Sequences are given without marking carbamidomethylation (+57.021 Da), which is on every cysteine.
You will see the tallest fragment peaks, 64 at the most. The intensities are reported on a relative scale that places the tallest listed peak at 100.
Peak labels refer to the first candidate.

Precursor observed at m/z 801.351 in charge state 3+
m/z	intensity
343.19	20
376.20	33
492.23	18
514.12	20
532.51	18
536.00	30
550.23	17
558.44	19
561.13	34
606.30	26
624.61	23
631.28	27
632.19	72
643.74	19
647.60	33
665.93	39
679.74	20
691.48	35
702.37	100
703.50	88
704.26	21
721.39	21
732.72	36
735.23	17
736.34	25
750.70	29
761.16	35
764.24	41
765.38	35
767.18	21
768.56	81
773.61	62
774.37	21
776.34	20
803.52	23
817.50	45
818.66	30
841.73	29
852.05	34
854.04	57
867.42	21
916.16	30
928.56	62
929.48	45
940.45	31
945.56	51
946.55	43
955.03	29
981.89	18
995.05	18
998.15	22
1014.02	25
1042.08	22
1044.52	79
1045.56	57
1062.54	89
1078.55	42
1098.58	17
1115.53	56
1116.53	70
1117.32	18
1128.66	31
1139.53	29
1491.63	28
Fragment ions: 376.20 -> y3; 606.30 -> y5; 632.19 -> y11 2+; 643.74 -> b13 2+; 679.74 -> b14 2+; 735.23 -> b7-NH3; 768.56 -> y15 2+; 841.73 -> b17-H2O 2+ or b17-NH3 2+; 867.42 -> b8; 1014.02 -> b20 2+; 1042.08 -> y20 2+; 1098.58 -> y10-H2O; 1116.53 -> y10; 1128.66 -> b22 2+; 1139.53 -> b12
Putative peptide: GM(+15.99)DSCKGDSGGAFAVQDPN(+0.98)DKTK
Probability correct: 30%
Alternatives: GM(+15.99)DSCKGDSGGAFAVQ(+0.98)DPNDKTK (prob. 25%); GM(+15.99)DSCKGDSGGAFAVQDPNDKTK as its M+1 isotope (prob. 20%)
Neutral mass: 2401.031 Da

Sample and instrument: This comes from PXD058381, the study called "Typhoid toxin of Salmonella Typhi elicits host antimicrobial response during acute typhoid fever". The analysed material came from Homo sapiens. Sample details: material: blood plasma, immunodepleted of 14 abundant proteins. Digestion enzyme: trypsin. Spectra were recorded on LTQ Orbitrap Elite using CID fragmentation. Fragment m/z values are accurate only to about 0.5.